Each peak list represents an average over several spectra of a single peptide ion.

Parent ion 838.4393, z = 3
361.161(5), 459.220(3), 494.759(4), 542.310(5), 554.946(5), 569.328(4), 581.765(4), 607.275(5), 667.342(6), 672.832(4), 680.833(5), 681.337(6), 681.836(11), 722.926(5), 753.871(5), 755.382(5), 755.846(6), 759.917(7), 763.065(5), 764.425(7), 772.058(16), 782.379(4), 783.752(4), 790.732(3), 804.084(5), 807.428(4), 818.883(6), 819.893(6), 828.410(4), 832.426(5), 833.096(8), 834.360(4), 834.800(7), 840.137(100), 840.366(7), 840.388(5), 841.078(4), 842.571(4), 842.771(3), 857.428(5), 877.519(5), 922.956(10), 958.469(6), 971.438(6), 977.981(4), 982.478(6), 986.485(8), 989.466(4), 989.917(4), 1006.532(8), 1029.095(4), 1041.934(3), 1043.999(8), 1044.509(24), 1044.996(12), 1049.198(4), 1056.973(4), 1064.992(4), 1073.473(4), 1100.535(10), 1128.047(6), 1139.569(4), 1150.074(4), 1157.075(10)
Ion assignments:
y6: 764.425
y7: 877.519
y8: 1006.532
y12²⁺: 753.871
y17²⁺: 986.485
y18²⁺: 1043.999
y19²⁺: 1100.535
y20²⁺: 1157.075
b5: 542.310
b8: 807.428
b13²⁺: 680.833
b15²⁺: 818.883
y8-H2O²⁺: 494.759
y17-NH3²⁺: 977.981
prec-H2O³⁺: 832.426
b13²⁺ iso1: 681.337
Peptide call: SLLLDGAHTVESHFELVNYQLK
Match confidence: probable, 90%
Modified residues: none | Bond coverage: 10 of 21

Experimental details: Material from Zea mays was analysed. Fragmentation type: CID.